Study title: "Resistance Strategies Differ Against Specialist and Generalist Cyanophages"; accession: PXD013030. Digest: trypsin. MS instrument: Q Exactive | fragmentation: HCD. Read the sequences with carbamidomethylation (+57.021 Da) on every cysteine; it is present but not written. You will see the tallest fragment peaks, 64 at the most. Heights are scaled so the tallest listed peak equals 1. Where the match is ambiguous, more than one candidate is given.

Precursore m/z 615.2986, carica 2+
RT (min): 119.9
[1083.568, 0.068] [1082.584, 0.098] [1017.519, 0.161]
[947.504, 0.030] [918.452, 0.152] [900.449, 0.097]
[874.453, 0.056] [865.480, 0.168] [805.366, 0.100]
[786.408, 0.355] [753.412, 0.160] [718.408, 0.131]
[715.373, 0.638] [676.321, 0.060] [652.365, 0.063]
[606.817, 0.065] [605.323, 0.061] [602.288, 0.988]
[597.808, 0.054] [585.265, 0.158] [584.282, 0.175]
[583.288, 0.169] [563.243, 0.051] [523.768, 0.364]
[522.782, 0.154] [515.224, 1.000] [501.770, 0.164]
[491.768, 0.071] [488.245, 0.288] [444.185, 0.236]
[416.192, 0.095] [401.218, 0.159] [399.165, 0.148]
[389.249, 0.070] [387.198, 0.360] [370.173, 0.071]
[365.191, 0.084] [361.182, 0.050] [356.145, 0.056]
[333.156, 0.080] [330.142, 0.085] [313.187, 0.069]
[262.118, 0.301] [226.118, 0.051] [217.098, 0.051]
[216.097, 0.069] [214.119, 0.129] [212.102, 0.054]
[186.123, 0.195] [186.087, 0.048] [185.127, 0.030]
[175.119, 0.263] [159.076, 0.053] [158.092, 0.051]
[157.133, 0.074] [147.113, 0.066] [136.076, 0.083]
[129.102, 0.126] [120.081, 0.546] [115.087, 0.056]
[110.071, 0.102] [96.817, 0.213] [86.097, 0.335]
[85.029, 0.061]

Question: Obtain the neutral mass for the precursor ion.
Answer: 1228.583 Da, the result of (m/z minus 1.00728) times 2.

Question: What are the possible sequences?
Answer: [-17.0265]-QAFNAINTPDR
Confidence: 0.99

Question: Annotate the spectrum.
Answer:
ion	m/z
immonium L/I	86.097
immonium F	120.081
internal AI-CO	157.133
y1-NH3	158.092
y1	175.119
internal AI	185.127
internal NA	186.087
internal NT	216.097
internal FN	262.118
b3	330.142
internal AFN	333.156
y3-NH3	370.173
y3	387.198
a4	416.192
b4	444.185
y4	488.245
b5	515.224
y5-H2O	584.282
y5-NH3	585.265
y5	602.288
y6	715.373
y7	786.408
y8	900.449
Looks chimeric with: LNHFLTDITR/2 at m/z 615.34, with b3 365.191, y3 389.249, y5 605.323, y6 718.408, y7 865.480